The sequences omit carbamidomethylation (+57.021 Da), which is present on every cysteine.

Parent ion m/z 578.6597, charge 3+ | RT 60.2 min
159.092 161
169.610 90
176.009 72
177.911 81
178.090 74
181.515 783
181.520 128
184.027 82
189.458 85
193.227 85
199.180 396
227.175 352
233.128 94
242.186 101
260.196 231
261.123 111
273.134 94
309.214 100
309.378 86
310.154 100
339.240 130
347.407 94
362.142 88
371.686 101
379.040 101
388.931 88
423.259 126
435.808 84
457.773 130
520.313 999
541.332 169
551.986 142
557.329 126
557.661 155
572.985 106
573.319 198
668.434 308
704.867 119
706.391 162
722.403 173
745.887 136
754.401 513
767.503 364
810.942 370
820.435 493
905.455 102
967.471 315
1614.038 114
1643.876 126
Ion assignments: 260.196 y2 +LK | 423.259 y3 +Y | 520.313 y4 +P | 706.391 y5 +W | 820.435 y6 +N | 967.471 y7 +M[Oxidation] | 754.401 y12 2+ | 810.942 y13 2+ +L | 227.175 b2 +LL | 668.434 b6 | 767.503 b7 +V | 457.773 b8 2+ +M[Oxidation] | 242.186 y2-H2O | 722.403 y12-CH4SO 2+ | 745.887 y12-NH3 2+ | 199.180 a2 | 557.329 precursor-CH4SO 3+ | 572.985 precursor-NH3 3+ | 233.128 PY-CO internal | 261.123 PY internal | 159.092 imm W | 557.661 precursor-CH4SO 3+ isotope | 573.319 precursor-NH3 3+ isotope
Match: LLKLEAVM[Oxidation]NWPYLK
Chance of being right: 99%
Other possibilities: n/a
Modifications: oxidation on M8; Elemental formula: C83H132N18O20S; Share of listed intensity explained: 65%; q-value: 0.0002; Protein's organism: Chlamydomonas reinhardtii; Residues the ladder does not order: K3-A6, L13-K14

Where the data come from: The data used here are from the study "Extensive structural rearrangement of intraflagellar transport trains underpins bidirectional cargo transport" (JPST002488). Taxonomy: Chlamydomonas reinhardtii. The sample was digested using trypsin. Tandem mass spectra were obtained on Orbitrap Eclipse.